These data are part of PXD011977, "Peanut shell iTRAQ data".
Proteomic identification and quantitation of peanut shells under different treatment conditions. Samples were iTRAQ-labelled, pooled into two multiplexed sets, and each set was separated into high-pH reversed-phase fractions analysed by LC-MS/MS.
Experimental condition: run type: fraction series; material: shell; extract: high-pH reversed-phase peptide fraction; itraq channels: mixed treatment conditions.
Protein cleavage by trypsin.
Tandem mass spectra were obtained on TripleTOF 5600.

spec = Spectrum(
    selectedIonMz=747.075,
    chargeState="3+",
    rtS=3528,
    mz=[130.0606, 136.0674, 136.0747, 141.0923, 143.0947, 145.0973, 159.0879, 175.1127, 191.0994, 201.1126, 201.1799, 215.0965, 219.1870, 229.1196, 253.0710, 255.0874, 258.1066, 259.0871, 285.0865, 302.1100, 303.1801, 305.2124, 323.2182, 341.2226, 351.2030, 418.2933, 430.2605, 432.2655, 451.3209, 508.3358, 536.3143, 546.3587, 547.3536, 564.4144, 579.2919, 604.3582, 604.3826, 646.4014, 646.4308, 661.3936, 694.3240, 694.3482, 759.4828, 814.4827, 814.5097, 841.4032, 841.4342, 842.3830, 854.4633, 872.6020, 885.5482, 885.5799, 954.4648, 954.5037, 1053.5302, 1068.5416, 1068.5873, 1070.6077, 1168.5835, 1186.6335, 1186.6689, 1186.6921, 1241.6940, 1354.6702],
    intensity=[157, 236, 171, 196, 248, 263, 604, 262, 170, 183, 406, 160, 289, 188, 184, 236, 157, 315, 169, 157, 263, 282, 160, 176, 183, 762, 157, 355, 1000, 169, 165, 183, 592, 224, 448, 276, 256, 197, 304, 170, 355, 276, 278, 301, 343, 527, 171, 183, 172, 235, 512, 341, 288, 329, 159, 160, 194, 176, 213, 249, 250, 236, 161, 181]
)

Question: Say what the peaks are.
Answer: 303.18 (y2 +QR), 579.29 (y4 +FE), 694.32 (y5 +N(+0.98)), 841.40 (y6 +F), 954.46 (y7 +L), 1053.53 (y8 +V), 1168.58 (y9 +D), 1354.67 (y10 +W), 418.29 (b1 +(+304.21)-L), 604.36 (b3 +EG), 814.51 (b5 +PI), 885.55 (b6 +A), 1186.63 (b8 +WD), 305.21 (whole tag)

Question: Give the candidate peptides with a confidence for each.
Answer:
* (+304.21)-LEGPIAWDVLFN(+0.98)FEQR [0.99]

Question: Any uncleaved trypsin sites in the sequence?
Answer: Zero missed sites.

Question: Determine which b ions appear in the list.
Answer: b1, b3, b5, b6 and b8.

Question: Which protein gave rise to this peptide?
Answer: Phospholipase D (plda2, Q2HWT8), residues 409 to 424 (not unique: other genes encoding it, 2).